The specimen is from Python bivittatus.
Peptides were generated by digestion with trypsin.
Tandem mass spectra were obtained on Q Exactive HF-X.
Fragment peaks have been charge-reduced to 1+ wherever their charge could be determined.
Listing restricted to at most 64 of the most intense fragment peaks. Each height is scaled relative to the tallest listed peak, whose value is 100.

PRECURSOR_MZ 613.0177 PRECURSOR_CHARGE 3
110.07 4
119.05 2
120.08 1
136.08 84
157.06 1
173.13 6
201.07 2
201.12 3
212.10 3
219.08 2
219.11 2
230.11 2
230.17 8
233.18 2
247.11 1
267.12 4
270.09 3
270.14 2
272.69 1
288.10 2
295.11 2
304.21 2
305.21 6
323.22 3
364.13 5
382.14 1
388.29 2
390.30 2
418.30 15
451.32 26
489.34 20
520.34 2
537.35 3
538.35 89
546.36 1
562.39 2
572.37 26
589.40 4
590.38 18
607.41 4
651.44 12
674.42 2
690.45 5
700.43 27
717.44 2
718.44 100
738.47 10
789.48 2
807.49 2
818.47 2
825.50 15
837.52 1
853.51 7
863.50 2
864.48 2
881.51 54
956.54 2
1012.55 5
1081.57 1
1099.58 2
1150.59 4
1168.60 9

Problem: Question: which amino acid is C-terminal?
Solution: Lysine (K)

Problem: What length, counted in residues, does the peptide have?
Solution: Residues: 11.

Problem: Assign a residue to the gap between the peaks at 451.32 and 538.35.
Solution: The gap is 87.03, which matches serine (S), residue mass 87.03.

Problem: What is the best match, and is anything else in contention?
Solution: {"[TMTpro]-LATQYMSSISK[TMTpro]": "99%"}

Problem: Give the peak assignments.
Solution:
136.08 → Imm-Y
173.13 → int SI-CO
201.07 → int MS-H2O
201.12 → int SI
212.10 → int TQ-H2O
219.08 → int MS
230.11 → int TQ
267.12 → int YM-CO
295.11 → int YM
305.21 → intact tag
364.13 → int YMS-H2O
382.14 → int YMS
390.30 → a1
418.30 → b1
451.32 → y1
489.34 → b2
520.34 → y2-H2O
538.35 → y2
562.39 → a3
572.37 → b3-H2O
590.38 → b3
651.44 → y3
690.45 → a4
700.43 → b4-H2O
718.44 → b4
738.47 → y4
807.49 → y5-H2O
825.50 → y5
853.51 → a5
863.50 → b5-H2O
864.48 → b5-NH3
881.51 → b5
956.54 → y6
1012.55 → b6
1081.57 → b7-H2O
1099.58 → b7
1168.60 → b8-H2O

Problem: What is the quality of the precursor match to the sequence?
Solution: Error in ppm: 0.0 (calculated m/z 613.0177).